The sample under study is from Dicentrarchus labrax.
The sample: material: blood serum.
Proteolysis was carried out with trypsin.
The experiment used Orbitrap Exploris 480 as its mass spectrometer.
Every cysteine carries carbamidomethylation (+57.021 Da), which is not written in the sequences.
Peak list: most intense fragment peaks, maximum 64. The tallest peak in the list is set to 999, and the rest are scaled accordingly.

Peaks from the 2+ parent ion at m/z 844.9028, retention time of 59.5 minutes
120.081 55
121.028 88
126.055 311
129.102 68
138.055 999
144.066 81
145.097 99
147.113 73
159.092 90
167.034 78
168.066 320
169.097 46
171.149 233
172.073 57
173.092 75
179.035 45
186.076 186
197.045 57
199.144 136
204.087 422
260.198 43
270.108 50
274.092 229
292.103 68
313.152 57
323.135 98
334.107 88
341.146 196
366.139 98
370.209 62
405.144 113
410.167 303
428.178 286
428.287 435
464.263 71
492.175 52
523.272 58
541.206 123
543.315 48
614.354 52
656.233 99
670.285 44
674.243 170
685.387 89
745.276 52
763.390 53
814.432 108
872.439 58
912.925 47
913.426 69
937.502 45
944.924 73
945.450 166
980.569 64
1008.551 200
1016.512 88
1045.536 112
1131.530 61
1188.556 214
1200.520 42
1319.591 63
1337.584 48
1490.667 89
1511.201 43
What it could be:
#1 VVGNMGDAMEAADPAIK, very strong, 99%
Modifications: none
Calculated mass: 1687.7909 Da
Explained intensity: 23%
Bond coverage: 12 of 16
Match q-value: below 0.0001
Species: Dicentrarchus labrax
Measured neutral mass: 1687.791 Da
Peak labels: y1-H2O = 129.102, y1 = 147.113, a2 = 171.149, b2 = 199.144, y2 = 260.198, b4 = 370.209, y4 = 428.287, y5 = 543.315, y6 = 614.354, y7 = 685.387, y8 = 814.432, y10 = 1016.512, y11 = 1131.530, y12 = 1188.556, y13 = 1319.591, y15 = 1490.667